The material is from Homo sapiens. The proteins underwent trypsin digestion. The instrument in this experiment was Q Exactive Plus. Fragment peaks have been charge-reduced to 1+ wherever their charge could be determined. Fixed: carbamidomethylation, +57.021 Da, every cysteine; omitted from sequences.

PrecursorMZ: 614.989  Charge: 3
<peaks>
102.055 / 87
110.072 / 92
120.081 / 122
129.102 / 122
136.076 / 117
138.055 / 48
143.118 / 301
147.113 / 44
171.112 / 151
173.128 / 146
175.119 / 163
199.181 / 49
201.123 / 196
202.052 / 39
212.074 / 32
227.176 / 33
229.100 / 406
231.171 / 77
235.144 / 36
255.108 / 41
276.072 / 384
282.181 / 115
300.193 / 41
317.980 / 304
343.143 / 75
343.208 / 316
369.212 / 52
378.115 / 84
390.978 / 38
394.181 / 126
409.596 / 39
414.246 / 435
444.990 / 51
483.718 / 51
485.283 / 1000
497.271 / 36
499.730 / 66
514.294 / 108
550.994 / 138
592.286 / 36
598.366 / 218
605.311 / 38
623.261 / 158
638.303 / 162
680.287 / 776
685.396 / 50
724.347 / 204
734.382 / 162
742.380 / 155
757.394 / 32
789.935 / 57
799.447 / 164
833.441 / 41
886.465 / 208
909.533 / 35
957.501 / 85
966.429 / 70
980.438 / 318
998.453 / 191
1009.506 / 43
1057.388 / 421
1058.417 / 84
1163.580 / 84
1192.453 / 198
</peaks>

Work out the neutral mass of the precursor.
From (m/z − 1.00728) × 3 we get 1841.945 Da.

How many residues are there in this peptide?
Peptide length = 19 residues.

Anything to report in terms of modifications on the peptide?
No.

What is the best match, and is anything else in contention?
  ISVSLQEEASGGSLAAPAR (0.99)

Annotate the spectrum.
102.055 immonium E | 173.128 a2+ | 175.119 y1+ | 201.123 b2+ | 282.181 b3-H2O+ | 300.193 b3+ | 343.208 y3+ | 369.212 b4-H2O+ | 414.246 y4+ | 485.283 y5+ | 598.366 y6+ | 685.396 y7+ | 799.447 y9+ | 886.465 b8+ | 957.501 b9+